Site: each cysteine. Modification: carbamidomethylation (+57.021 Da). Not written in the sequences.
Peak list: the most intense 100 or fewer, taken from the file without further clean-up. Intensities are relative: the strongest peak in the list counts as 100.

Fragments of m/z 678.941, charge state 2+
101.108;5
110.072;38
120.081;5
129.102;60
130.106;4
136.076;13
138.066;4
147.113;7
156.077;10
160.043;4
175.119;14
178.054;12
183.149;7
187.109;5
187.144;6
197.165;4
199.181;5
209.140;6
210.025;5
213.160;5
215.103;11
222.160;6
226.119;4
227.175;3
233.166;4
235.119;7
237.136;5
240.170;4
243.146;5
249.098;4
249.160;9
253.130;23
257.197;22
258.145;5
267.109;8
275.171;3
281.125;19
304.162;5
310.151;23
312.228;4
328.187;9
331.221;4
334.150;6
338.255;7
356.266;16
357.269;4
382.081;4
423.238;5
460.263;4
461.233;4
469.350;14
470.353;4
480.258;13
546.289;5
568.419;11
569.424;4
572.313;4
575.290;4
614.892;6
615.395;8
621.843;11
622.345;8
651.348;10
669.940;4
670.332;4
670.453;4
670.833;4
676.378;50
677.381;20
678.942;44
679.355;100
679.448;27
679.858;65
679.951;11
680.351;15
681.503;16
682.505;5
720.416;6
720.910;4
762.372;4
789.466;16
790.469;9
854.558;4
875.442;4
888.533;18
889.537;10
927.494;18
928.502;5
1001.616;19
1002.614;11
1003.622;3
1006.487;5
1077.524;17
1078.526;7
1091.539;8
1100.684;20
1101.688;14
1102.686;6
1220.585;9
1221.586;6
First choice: KKVIVIPVGIGPH (0.99)
PTMs: none
Elemental formula: C65H113N17O14
Calculated monoisotopic mass: 1355.8653 Da
Protein's organism: Homo sapiens
Stretches of unproven order: P7-V8
Labelled peaks: {"101.108": "a1+", "110.072": "H immonium", "138.066": "y1-H2O+", "156.077": "y1+", "213.160": "internal-VI", "235.119": "y2-H2O+", "240.170": "b2-NH3+", "253.130": "y2+", "257.197": "b2+", "310.151": "y3+", "312.228": "internal-VIV", "338.255": "b3-H2O+", "356.266": "b3+", "357.269": "b3+ 13C", "423.238": "y4+", "469.350": "b4+", "470.353": "b4+ 13C", "480.258": "y5+", "568.419": "b5+", "569.424": "b5+ 13C", "614.892": "y12++", "615.395": "y12++ 13C", "669.940": "p-H2O++", "676.378": "y7+", "677.381": "y7+ 13C", "678.942": "p++", "679.448": "p++ 13C", "679.951": "p++ 13C2", "681.503": "b6+", "682.505": "b6+ 13C", "789.466": "y8+", "790.469": "y8+ 13C", "888.533": "y9+", "889.537": "y9+ 13C", "1001.616": "y10+", "1002.614": "y10+ 13C", "1003.622": "y10+ 13C2", "1100.684": "y11+", "1101.688": "y11+ 13C", "1102.686": "y11+ 13C2"}

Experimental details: The sample was prepared from Homo sapiens. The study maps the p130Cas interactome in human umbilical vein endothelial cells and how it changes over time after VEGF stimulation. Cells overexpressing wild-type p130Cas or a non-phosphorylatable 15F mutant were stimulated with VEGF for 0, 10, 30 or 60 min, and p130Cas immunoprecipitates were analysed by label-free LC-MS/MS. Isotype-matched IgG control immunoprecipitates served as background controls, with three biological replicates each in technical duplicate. Experimental condition: strain: HUVEC; material: endothelial cell lysate immunoprecipitate; treatment: untreated; time: 0 min; method: nanoLC-MS/MS Q Exactive, label-free DDA. Acquired with HCD fragmentation.